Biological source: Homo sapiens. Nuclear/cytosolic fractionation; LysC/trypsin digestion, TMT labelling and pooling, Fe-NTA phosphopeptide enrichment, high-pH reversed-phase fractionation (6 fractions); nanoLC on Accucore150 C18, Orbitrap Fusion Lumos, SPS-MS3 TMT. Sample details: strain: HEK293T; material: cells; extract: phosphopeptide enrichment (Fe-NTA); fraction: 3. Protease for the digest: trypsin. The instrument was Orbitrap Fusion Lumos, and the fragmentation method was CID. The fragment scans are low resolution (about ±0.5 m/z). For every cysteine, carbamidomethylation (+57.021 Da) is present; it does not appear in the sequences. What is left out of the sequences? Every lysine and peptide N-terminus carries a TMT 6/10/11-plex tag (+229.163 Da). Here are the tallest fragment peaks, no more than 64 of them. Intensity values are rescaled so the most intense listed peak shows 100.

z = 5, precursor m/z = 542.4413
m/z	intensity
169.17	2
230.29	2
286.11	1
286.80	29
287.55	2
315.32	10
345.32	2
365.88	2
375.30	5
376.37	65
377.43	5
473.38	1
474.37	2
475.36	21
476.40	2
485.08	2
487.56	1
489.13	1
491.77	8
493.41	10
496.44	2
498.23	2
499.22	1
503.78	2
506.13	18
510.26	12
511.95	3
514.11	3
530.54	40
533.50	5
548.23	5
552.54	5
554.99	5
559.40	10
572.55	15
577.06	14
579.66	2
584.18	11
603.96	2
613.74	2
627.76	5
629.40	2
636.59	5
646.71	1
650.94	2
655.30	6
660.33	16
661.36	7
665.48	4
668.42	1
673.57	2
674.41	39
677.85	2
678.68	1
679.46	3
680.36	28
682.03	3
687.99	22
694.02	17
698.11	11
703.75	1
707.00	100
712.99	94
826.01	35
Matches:
1. FAS[Phospho]DDEHDEHDENGATGPVK [60%]
2. FASDDEHDEHDENGAT[Phospho]GPVK [35%]
These differ only in where the modification sits.
Source protein: Lupus La protein (SSB, P05455) | Residues: 364-383 | Neutral mass: 2707.170 Da
Annotation for the leading candidate:
mz,ion
376.37,y(1)
475.36,y(2)
572.55,y(3)
286.80,y(3)++
315.32,y(4)++
694.02,b(16)+++
698.11,b(10)-H3PO4++
660.33,b(15)+++ or y(16)+++
712.99,b(18)-H3PO4+++ or b(17)+++
476.40,y(2) 13C